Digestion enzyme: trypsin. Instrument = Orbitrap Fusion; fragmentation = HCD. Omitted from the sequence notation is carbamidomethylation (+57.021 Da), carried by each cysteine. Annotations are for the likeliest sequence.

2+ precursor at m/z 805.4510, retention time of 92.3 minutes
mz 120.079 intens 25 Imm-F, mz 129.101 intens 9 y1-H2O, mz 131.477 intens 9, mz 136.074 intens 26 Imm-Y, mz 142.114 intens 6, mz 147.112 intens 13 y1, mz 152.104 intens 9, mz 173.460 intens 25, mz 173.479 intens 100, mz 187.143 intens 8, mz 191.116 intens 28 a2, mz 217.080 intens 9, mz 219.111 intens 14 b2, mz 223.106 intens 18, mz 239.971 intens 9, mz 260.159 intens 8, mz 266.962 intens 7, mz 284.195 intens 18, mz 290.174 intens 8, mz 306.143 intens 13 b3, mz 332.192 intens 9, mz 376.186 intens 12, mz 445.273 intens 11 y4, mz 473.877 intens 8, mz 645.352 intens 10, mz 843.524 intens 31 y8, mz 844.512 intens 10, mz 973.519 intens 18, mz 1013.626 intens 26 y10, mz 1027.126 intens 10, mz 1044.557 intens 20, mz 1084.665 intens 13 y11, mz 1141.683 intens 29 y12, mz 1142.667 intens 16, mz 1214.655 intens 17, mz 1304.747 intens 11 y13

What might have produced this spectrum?
#1 AFSYGAGITLLAANLK - secure, 99%

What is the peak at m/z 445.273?
That's y4 at m/z 445.273, in other words the last 4 residues (ANLK), charge 1+.

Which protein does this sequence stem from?
Biotinidase (ROHU_004659, A0A498NKC4), residues 256 to 271; it is shared, with other genes numbering 2.

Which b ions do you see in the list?
b2 and b3.